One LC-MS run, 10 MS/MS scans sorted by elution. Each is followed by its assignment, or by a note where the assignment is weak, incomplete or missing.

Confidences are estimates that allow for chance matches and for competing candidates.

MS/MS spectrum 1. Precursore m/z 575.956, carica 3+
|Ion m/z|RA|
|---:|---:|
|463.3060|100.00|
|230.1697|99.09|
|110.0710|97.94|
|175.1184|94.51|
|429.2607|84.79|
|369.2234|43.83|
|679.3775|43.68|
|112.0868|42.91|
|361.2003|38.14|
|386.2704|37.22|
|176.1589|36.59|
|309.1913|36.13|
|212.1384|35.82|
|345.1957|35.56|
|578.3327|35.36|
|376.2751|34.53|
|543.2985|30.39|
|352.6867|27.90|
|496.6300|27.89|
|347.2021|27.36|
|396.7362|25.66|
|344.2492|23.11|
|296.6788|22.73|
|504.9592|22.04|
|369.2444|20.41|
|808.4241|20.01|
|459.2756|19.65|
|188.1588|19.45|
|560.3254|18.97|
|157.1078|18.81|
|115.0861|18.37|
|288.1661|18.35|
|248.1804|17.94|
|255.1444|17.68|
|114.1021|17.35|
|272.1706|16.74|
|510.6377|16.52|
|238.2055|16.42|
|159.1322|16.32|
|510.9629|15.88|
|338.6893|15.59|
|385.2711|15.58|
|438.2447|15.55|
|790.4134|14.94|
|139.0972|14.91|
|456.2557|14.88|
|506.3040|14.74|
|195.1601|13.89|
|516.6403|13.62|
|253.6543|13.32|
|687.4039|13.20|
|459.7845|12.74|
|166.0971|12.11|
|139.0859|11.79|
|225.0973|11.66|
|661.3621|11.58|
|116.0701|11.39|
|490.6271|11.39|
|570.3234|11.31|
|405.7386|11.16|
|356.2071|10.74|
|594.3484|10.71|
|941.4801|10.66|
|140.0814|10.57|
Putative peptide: [TMT6plex]-RHS[Phospho]EVETDSK[TMT6plex]
Match confidence: very strong, 99%
Runners-up: -
PTMs: a TMT 6/10/11-plex tag on the N-terminus, phosphorylation on S3 and a TMT 6/10/11-plex tag on K10
Molecular formula: C63[13C]8H119N18[15N]2O27P
Cleavages seen: 6 of 9
Ion assignments: 376.2751 y1 | 463.3060 y2 | 578.3327 y3 | 679.3775 y4 | 808.4241 y5 | 386.2704 b1 | 560.3254 y3-H2O | 790.4134 y5-H2O | 506.3040 b2-NH3 | 253.6543 b2-NH3^2 | 296.6788 b3-H3PO4^2 | 361.2003 b4-H3PO4^2 | 543.2985 p-H3PO4^3 | 110.0710 imm(H) | 112.0868 imm(R-NH3) | 230.1697 intact tag

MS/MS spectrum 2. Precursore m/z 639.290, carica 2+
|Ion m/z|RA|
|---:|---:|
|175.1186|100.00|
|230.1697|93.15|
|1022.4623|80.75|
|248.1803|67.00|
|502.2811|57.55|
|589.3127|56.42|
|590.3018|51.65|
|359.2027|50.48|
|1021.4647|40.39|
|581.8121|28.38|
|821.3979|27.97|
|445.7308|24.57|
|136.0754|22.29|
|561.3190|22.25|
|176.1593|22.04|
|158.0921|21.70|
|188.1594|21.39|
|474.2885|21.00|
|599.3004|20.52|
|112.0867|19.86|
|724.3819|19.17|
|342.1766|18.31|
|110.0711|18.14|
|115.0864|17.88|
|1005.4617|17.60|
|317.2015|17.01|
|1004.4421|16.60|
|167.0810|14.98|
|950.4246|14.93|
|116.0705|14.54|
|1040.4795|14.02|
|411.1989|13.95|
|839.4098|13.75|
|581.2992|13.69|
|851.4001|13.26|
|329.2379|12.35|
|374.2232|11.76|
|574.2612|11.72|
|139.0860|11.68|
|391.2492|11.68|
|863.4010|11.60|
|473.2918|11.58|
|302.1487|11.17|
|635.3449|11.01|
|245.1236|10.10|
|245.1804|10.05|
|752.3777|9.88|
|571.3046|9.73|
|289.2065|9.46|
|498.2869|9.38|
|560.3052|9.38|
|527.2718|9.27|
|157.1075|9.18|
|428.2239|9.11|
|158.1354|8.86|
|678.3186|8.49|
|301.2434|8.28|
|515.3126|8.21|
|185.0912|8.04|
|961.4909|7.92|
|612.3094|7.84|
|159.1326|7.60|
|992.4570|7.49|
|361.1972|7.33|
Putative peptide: [TMT6plex]-SGQSYS[Phospho]PSR
Match confidence: very strong, 99%
Runners-up: -
PTMs: a TMT 6/10/11-plex tag on the N-terminus and phosphorylation on S6
Molecular formula: C47[13C]4H82N14[15N]O21P
Cleavages seen: 7 of 8
Ion assignments: 175.1186 y1 | 359.2027 y3 | 317.2015 b1 | 374.2232 b2 | 502.2811 b3 | 589.3127 b4 | 752.3777 b5 | 157.1075 y1-H2O | 158.0921 y1-NH3 | 245.1236 y2-NH3 | 342.1766 y3-NH3 | 428.2239 y4-H3PO4 | 678.3186 y6-H3PO4 | 863.4010 y8-H3PO4 | 571.3046 b4-H2O | 821.3979 b6-H3PO4 | 289.2065 a1 | 474.2885 a3 | 561.3190 a4 | 724.3819 a5 | 590.3018 p-H3PO4^2 | 112.0867 imm(R-NH3) | 136.0754 imm(Y) | 230.1697 intact tag

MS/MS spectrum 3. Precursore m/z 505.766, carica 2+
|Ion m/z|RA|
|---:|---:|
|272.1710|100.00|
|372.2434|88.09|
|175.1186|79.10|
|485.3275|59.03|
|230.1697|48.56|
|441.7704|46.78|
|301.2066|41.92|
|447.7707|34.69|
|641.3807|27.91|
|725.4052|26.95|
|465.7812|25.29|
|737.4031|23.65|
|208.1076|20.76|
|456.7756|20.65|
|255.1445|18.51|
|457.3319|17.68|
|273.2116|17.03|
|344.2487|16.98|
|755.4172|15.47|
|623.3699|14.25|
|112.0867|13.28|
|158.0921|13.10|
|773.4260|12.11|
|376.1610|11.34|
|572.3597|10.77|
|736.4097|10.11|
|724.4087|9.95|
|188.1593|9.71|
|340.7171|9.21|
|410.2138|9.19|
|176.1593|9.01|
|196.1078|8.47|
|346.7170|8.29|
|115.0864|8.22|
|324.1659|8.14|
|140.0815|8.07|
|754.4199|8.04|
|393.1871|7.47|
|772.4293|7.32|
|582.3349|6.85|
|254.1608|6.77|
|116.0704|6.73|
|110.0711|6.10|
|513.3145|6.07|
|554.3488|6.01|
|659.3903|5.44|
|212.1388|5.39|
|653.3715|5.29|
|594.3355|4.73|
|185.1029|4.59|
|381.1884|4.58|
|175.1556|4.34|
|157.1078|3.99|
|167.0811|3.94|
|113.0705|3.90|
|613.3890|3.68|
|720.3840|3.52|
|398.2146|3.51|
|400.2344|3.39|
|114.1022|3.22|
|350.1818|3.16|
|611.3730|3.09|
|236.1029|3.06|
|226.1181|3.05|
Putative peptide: [TMT6plex]-AALSS[Phospho]PR
Match confidence: very strong, 99%
Runners-up: -
PTMs: a TMT 6/10/11-plex tag on the N-terminus and phosphorylation on S5
Molecular formula: C37[13C]4H73N11[15N]O15P
Cleavages seen: 6 of 6
Ion assignments: 175.1186 y1 | 272.1710 y2 | 301.2066 b1 | 372.2434 b2 | 485.3275 b3 | 572.3597 b4 | 157.1078 y1-H2O | 158.0921 y1-NH3 | 254.1608 y2-H2O | 255.1445 y2-NH3 | 554.3488 b4-H2O | 641.3807 b5-H3PO4 | 273.2116 a1 | 344.2487 a2 | 457.3319 a3 | 456.7756 p-H3PO4^2 | 112.0867 imm(R-NH3) | 230.1697 intact tag

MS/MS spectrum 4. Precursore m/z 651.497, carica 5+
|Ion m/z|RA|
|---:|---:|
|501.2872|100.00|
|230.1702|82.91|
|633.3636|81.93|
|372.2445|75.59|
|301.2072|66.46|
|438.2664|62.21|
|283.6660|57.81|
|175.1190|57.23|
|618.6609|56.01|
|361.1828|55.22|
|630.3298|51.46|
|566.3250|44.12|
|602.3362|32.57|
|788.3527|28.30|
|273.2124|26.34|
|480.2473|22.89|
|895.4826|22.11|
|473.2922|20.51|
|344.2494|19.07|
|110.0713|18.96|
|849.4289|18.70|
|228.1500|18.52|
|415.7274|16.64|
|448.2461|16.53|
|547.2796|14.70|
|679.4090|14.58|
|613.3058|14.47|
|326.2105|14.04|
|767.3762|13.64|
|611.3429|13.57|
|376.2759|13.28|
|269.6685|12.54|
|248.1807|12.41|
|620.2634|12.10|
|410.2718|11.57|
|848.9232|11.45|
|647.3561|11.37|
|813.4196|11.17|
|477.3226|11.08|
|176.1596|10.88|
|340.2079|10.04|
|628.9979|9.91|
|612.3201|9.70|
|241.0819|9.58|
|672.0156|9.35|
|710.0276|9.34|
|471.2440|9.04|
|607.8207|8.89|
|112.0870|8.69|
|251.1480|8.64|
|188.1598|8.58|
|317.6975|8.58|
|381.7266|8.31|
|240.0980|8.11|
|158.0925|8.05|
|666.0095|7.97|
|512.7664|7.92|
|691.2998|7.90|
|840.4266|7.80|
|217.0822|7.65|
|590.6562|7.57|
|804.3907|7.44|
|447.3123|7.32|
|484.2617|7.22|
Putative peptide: [TMT6plex]-AAEEQGDDQDS[Phospho]EK[TMT6plex]S[Phospho]K[TMT6plex]PAGSDGER
Match confidence: strong, 90%
Runners-up: -
PTMs: a TMT 6/10/11-plex tag on the N-terminus, phosphorylation on S11, a TMT 6/10/11-plex tag on K13, phosphorylation on S14 and a TMT 6/10/11-plex tag on K15
Molecular formula: C117[13C]12H210N33[15N]3O57P2
Cleavages seen: 9 of 22
Ion assignments: 175.1190 y1 | 361.1828 y3 | 620.2634 y6 | 691.2998 y7 | 788.3527 y8 | 301.2072 b1 | 372.2445 b2 | 501.2872 b3 | 630.3298 b4 | 158.0925 y1-NH3 | 607.8207 y10-H3PO4^2 | 612.3201 b4-H2O | 273.2124 a1 | 344.2494 a2 | 473.2922 a3 | 602.3362 a4 | 112.0870 imm(R-NH3) | 230.1702 intact tag

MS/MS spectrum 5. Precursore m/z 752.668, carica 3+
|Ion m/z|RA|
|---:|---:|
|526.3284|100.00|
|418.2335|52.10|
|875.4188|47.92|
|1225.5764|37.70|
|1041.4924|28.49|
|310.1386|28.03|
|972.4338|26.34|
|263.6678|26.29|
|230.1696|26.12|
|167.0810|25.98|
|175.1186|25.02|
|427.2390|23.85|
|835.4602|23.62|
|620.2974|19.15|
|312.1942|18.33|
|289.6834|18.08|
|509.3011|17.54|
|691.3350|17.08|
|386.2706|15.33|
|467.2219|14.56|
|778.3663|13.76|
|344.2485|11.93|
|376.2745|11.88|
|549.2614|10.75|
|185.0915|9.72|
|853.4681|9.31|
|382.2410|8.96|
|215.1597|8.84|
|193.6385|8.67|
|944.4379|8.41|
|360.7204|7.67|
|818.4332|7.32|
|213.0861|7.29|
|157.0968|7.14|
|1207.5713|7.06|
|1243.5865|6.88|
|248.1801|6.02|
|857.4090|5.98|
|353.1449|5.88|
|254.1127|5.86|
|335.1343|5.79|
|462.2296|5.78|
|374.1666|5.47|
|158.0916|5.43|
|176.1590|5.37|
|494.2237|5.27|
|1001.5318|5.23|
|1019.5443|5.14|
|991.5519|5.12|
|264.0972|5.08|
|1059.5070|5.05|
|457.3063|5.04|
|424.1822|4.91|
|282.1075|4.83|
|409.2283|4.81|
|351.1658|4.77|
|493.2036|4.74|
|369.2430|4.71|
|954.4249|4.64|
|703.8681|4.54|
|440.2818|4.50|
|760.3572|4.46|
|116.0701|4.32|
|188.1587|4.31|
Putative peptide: [TMT6plex]-RAS[Phospho]PPDPSPS[Phospho]PSAASASER
Match confidence: strong, 95%
Runners-up: -
PTMs: a TMT 6/10/11-plex tag on the N-terminus, phosphorylation on S3 and phosphorylation on S10
Molecular formula: C84[13C]4H145N26[15N]O38P2
Cleavages seen: 10 of 18
Ion assignments: 175.1186 y1 | 462.2296 y4 | 549.2614 y5 | 620.2974 y6 | 691.3350 y7 | 778.3663 y8 | 875.4188 y9 | 386.2706 b1 | 193.6385 b1^2 | 457.3063 b2 | 467.2219 b6^2 | 158.0916 y1-NH3 | 374.1666 y3-NH3 | 760.3572 y8-H2O | 857.4090 y9-H2O | 944.4379 y10-H3PO4 | 1041.4924 y11-H3PO4 | 1225.5764 y13-H3PO4 | 440.2818 b2-NH3 | 526.3284 b3-H3PO4 | 263.6678 b3-H3PO4^2 | 312.1942 b4-H3PO4^2 | 360.7204 b5-H3PO4^2 | 835.4602 b6-H3PO4 | 418.2335 b6-H3PO4^2 | 1019.5443 b8-H3PO4 | 157.0968 PS-CO internal | 167.0810 PS-H2O internal | 185.0915 PS internal | 213.0861 PD internal | 310.1386 PPD internal | 494.2237 PPDPS internal | 230.1696 intact tag

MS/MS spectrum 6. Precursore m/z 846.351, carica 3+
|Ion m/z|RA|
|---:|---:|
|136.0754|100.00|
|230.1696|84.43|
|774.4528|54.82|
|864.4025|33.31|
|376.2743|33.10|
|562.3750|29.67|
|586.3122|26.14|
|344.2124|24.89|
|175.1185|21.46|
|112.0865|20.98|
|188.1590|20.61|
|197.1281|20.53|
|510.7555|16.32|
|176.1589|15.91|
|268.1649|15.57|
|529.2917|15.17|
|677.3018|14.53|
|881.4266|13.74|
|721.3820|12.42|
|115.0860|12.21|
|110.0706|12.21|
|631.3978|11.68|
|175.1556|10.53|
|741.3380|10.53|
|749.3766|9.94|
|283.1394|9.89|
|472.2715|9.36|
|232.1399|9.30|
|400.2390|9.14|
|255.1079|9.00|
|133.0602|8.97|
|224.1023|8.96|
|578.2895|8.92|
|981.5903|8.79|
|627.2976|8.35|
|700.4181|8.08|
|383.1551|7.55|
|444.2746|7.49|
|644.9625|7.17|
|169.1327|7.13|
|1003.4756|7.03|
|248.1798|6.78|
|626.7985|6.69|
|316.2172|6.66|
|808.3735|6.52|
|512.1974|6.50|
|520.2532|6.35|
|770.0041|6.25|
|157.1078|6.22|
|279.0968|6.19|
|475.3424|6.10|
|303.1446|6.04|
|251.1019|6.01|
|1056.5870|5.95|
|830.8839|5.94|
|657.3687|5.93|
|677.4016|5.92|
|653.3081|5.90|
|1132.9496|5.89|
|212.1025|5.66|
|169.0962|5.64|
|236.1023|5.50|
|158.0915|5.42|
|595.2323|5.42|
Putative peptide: [TMT6plex]-NQGGYDRYS[Phospho]GGNYRDNYDN
Match confidence: weak, 60%
Runners-up: [TMT6plex]-NQGGYDRYSGGNY[Phospho]RDNYDN (very weak, 15%); [TMT6plex]-NQGGYDRY[Phospho]SGGNYRDNYDN (very weak, 10%); [TMT6plex]-NQGGYDRYSGGNYRDNY[Phospho]DN (very weak, 10%)
Ion assignments under the best match: 133.0602 y1 | 344.2124 b1 | 472.2715 b2 | 529.2917 b3 | 586.3122 b4 | 749.3766 b5 | 864.4025 b6 | 510.7555 b7^2 | 1003.4756 b7-NH3 | 626.7985 b9-H3PO4^2 | 316.2172 a1 | 444.2746 a2 | 721.3820 a5 | 112.0865 imm(R-NH3) | 136.0754 imm(Y) | 230.1696 intact tag | 627.2976 b9-H3PO4^2 M+1

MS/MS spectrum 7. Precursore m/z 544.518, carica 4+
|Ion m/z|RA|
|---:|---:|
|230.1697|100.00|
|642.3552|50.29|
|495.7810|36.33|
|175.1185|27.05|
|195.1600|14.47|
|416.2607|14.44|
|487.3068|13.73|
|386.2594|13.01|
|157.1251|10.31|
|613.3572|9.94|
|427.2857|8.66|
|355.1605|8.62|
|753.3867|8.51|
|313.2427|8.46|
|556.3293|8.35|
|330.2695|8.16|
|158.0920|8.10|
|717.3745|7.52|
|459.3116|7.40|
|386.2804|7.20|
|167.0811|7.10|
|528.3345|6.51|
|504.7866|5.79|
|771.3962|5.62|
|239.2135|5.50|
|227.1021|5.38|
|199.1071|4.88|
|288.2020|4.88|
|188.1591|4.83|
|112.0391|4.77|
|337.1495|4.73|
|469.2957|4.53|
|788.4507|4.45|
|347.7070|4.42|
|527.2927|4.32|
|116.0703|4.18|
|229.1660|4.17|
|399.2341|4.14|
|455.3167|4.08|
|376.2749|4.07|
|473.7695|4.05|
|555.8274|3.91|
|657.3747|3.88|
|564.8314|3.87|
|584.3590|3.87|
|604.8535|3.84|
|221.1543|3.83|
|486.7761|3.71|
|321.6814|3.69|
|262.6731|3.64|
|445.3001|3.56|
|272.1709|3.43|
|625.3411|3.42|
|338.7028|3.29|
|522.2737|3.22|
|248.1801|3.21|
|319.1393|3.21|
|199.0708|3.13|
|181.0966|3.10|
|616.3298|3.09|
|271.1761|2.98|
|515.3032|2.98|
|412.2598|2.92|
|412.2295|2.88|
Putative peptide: [Acetyl]-SK[TMT6plex]S[Phospho]ES[Phospho]PK[TMT6plex]EPEQLR
Match confidence: strong, 90%
Runners-up: [Acetyl]-S[Phospho]K[TMT6plex]SES[Phospho]PK[TMT6plex]EPEQLR (very weak, 10%)
PTMs: acetylation on the N-terminus, a TMT 6/10/11-plex tag on K2, phosphorylation on S3, phosphorylation on S5 and a TMT 6/10/11-plex tag on K7
Molecular formula: C81[13C]8H151N21[15N]2O35P2
Cleavages seen: 8 of 12
Ion assignments under the best match: 175.1185 y1 | 288.2020 y2 | 416.2607 y3 | 642.3552 y5 | 321.6814 y5^2 | 771.3962 y6 | 564.8314 y7^2 | 613.3572 y8^2 | 487.3068 b2 | 158.0920 y1-NH3 | 271.1761 y2-NH3 | 399.2341 y3-NH3 | 527.2927 y4-H2O | 753.3867 y6-H2O | 555.8274 y7-H2O^2 | 469.2957 b2-H2O | 556.3293 b3-H3PO4 | 319.1393 b3-NH3^2 | 459.3116 a2 | 337.1495 PEQ-H2O internal | 355.1605 PEQ internal | 584.3590 PK[TMT6plex]E internal | 230.1697 intact tag

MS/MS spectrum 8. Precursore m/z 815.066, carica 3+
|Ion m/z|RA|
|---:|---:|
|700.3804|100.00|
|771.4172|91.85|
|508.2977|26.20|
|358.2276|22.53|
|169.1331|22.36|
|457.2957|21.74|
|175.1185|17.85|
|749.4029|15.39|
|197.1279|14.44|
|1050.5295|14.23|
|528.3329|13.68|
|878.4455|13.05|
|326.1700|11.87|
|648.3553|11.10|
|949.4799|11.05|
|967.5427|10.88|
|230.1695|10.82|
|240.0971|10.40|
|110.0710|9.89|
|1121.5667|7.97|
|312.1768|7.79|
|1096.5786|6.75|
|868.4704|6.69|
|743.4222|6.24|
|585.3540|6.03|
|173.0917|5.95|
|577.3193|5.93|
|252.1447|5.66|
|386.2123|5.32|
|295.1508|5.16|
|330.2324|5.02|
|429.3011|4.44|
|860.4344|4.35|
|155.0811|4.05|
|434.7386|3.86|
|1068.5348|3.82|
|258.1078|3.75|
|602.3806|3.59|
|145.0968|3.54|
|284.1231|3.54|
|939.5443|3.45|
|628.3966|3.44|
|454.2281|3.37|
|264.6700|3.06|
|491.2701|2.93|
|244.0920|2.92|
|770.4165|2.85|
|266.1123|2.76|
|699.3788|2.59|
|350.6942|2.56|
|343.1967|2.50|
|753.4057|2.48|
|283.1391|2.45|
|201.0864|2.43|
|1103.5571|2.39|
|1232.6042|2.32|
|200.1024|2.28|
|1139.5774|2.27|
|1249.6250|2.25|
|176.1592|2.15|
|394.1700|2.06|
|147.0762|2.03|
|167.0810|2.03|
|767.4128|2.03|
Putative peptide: [TMT6plex]-QVAGDAPVEQATAETAS[Phospho]PVHR
Match confidence: very strong, 99%
Runners-up: -
PTMs: a TMT 6/10/11-plex tag on the N-terminus and phosphorylation on S17
Molecular formula: C97[13C]4H165N29[15N]O38P
Cleavages seen: 12 of 20
Ion assignments: 175.1185 y1 | 312.1768 y2 | 508.2977 y4 | 358.2276 b1 | 457.2957 b2 | 528.3329 b3 | 585.3540 b4 | 700.3804 b5 | 771.4172 b6 | 868.4704 b7 | 967.5427 b8 | 1096.5786 b9 | 295.1508 y2-NH3 | 491.2701 y4-NH3 | 577.3193 y5-H3PO4 | 648.3553 y6-H3PO4 | 749.4029 y7-H3PO4 | 878.4455 y8-H3PO4 | 949.4799 y9-H3PO4 | 1050.5295 y10-H3PO4 | 1121.5667 y11-H3PO4 | 1249.6250 y12-H3PO4 | 753.4057 b6-H2O | 330.2324 a1 | 429.3011 a2 | 743.4222 a6 | 939.5443 a8 | 145.0968 AT-CO internal | 155.0811 AT-H2O internal | 169.1331 PV-CO internal | 173.0917 AT internal | 197.1279 PV internal | 200.1024 QA internal | 201.0864 AE internal | 240.0971 EQ-H2O internal | 244.0920 AGD internal | 258.1078 EQ internal | 284.1231 DAP internal | 326.1700 PVE internal | 454.2281 PVEQ internal | 110.0710 imm(H) | 230.1695 intact tag

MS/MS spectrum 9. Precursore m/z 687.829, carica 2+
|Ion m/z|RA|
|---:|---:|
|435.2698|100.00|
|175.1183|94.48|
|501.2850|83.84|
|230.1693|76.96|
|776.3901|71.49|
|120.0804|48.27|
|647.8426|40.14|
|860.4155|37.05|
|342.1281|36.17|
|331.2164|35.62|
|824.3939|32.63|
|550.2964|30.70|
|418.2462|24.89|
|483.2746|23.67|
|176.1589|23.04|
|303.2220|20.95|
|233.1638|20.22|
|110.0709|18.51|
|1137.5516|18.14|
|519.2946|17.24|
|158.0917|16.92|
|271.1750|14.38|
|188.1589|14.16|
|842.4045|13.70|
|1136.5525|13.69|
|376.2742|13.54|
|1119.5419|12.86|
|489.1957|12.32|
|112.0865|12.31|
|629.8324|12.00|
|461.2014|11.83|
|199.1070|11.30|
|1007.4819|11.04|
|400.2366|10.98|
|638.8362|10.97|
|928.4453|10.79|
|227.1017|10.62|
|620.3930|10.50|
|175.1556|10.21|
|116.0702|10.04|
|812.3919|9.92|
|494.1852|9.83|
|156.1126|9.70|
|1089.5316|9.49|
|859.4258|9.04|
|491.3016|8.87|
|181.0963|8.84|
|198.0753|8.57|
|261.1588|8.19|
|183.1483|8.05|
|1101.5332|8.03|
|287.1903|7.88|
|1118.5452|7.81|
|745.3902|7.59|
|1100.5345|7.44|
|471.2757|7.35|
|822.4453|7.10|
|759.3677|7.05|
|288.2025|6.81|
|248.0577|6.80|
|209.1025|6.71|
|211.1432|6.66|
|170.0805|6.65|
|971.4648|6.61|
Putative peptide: [TMT6plex]-TST[Phospho]PEDFIR
Match confidence: very strong, 98%
Runners-up: -
PTMs: a TMT 6/10/11-plex tag on the N-terminus and phosphorylation on T3
Molecular formula: C54[13C]4H93N13[15N]O22P
Cleavages seen: 7 of 8
Ion assignments: 175.1183 y1 | 288.2025 y2 | 435.2698 y3 | 550.2964 y4 | 776.3901 y6 | 331.2164 b1 | 418.2462 b2 | 158.0917 y1-NH3 | 271.1750 y2-NH3 | 759.3677 y6-NH3 | 859.4258 y7-H3PO4 | 400.2366 b2-H2O | 501.2850 b3-H3PO4 | 842.4045 b6-H3PO4 | 303.2220 a1 | 638.8362 p-H3PO4^2 | 199.1070 PE-CO internal | 227.1017 PE internal | 233.1638 FI-CO internal | 261.1588 FI internal | 342.1281 PED internal | 489.1957 PEDF internal | 112.0865 imm(R-NH3) | 120.0804 imm(F) | 230.1693 intact tag

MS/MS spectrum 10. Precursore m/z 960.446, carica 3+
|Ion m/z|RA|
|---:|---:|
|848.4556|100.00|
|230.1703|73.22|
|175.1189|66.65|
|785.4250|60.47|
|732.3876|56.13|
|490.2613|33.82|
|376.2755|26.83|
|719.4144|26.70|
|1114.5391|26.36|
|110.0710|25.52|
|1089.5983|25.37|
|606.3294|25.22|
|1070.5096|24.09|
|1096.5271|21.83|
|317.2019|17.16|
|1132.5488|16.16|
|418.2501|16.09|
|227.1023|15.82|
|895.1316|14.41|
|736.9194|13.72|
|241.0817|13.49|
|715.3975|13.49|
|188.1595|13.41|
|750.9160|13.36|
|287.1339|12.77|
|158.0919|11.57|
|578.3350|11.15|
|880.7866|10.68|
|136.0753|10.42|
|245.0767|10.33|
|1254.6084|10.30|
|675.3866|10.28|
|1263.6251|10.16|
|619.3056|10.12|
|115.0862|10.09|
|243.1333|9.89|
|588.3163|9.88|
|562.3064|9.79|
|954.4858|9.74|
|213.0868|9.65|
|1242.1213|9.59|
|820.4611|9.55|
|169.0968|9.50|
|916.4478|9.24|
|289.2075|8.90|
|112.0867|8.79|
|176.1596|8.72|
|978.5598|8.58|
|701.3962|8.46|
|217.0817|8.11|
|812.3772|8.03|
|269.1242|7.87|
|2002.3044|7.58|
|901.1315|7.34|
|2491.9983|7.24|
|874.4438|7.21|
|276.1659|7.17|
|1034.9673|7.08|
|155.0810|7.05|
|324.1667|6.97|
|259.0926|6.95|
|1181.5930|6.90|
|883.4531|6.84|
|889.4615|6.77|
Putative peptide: [TMT6plex]-STSTLEIQPSRAS[Phospho]PTS[Phospho]DIESVER
Match confidence: moderate, 75%
Runners-up: [TMT6plex]-STSTLEIQPSRAS[Phospho]PT[Phospho]SDIESVER (very weak, 25%)
Ion assignments under the best match: 175.1189 y1 | 490.2613 y4 | 619.3056 y5 | 732.3876 y6 | 317.2019 b1 | 418.2501 b2 | 606.3294 b4 | 719.4144 b5 | 848.4556 b6 | 1089.5983 b8 | 715.3975 b11^2 | 750.9160 b12^2 | 158.0919 y1-NH3 | 287.1339 y2-NH3 | 1114.5391 y10-H3PO4 | 588.3163 b4-H2O | 701.3962 b5-H2O | 785.4250 b13-H3PO4^2 | 289.2075 a1 | 578.3350 a4 | 820.4611 a6 | 217.0817 ES internal | 243.1333 LE internal | 112.0867 imm(R-NH3) | 230.1703 intact tag

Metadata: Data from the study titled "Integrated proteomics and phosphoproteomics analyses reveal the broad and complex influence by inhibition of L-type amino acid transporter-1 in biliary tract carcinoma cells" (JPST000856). Sample species: Homo sapiens. Recorded for this sample: strain: KKU-100; material: biliary tract cancer cells; extract: IMAC phosphopeptide enrichment. Digestion protease: trypsin. The measurements were made on Q Exactive.